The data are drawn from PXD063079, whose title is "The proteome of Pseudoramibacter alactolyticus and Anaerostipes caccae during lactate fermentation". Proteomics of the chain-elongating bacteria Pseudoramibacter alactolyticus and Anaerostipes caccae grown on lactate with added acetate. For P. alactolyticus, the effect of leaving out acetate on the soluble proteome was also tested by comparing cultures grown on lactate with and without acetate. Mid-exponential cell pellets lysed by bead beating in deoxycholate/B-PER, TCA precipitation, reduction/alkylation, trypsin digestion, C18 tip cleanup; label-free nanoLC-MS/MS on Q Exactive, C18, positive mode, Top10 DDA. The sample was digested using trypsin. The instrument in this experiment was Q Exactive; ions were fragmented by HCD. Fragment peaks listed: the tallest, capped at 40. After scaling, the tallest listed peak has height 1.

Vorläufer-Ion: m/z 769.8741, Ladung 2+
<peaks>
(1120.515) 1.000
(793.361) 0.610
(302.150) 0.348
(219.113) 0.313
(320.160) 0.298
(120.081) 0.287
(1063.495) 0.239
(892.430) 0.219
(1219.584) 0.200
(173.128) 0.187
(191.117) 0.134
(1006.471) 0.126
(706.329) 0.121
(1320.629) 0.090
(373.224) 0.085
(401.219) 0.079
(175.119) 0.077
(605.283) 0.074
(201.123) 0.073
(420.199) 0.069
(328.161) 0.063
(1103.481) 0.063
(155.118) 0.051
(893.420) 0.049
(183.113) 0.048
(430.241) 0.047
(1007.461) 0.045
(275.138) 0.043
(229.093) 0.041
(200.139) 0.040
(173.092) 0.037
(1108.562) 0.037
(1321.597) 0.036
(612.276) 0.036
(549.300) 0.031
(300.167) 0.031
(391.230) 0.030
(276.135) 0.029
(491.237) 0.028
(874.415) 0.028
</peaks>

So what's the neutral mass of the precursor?
1537.734 Da, the result of (m/z minus 1.00728) times 2.

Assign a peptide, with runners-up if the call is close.
FATVGGNVSTNAGGMR
Conf.: confident

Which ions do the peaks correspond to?
- F immonium, 120.081
- internal AT, 173.092
- internal TV-28, 173.128
- y1, 175.119
- internal TV-18, 183.113
- a2, 191.117
- internal TV, 201.123
- b2, 219.113
- internal GGN, 229.093
- b3-18, 302.150
- b3, 320.160
- internal VGGN, 328.161
- b4-18, 401.219
- y4, 420.199
- y5, 491.237
- y6, 605.283
- y7, 706.329
- y8, 793.361
- y9-18, 874.415
- y9, 892.430
- y10, 1006.471
- y11, 1063.495
- y12-17, 1103.481
- y12, 1120.515
- y13, 1219.584
- y14, 1320.629

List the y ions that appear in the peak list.
y1, y4, y5, y6, y7, y8, y9, y10, y11, y12, y13 and y14.

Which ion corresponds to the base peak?
The identity of the m/z 1120.515 peak is y12: the last 12 residues (GGNVSTNAGGMR), charge 1+.

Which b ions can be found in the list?
b2 and b3.